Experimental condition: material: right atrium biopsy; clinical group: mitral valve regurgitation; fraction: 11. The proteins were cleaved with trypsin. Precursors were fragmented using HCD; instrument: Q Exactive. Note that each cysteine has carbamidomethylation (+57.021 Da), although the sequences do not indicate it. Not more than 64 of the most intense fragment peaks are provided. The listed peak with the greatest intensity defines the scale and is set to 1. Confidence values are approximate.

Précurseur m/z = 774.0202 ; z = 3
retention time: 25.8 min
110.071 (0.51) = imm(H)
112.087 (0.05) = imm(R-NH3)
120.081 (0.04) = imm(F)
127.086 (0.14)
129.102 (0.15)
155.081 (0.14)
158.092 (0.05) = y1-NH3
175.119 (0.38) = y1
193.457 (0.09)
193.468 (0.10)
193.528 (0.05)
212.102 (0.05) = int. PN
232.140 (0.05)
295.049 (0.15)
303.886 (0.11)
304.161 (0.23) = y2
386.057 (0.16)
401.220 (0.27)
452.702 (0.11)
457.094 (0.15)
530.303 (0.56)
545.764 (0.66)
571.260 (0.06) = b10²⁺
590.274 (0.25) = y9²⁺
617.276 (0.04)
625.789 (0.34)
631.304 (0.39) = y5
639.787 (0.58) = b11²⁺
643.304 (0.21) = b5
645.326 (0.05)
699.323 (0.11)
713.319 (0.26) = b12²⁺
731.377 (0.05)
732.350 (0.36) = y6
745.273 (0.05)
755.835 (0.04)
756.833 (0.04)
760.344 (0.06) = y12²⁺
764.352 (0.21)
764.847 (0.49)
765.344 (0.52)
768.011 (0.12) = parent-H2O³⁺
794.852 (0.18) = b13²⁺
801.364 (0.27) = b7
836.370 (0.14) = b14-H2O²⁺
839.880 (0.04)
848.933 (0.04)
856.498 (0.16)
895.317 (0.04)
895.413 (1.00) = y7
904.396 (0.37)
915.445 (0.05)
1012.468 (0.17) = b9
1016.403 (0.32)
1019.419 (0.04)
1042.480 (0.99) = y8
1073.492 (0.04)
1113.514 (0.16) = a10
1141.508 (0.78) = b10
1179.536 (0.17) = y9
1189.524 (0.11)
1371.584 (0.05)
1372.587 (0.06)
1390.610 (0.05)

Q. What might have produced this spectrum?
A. IEREDGTPNEHFYTPTEER - 99%

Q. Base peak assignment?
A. m/z 895.413 is identified as y7, representing the last 7 residues (YTPTEER), charge 1+.

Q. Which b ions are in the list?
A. b5, b7, b9, b10, b11, b12 and b13.

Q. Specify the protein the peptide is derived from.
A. Isoform 6 of Titin (TTN, Q8WZ42-6), residues 5137 to 5155.